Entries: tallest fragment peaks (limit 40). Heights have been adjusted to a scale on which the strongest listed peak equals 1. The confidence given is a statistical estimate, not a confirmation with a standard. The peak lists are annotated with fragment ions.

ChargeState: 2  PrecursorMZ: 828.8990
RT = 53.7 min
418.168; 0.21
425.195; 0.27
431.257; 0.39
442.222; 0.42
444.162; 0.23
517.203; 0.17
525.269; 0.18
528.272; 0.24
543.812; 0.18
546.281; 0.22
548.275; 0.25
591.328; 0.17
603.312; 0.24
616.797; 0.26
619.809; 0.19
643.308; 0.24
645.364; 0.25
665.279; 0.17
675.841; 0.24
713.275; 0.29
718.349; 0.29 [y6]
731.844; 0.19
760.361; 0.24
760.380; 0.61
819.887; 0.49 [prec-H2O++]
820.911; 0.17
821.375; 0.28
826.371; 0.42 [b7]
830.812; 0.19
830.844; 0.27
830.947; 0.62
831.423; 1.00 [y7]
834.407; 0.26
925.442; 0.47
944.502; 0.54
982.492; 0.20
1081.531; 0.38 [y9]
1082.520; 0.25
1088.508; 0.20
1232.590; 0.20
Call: QGNYISYIDGNVWK
Reliability: very weak, 35%
Neutral mass: 1655.783 Da

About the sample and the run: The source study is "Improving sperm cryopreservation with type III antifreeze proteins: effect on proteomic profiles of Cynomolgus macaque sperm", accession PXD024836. The sample: organism: Macaca fascicularis; material: sperm. The peptides come from proteins digested with trypsin. Mass spectrometer: timsTOF Pro.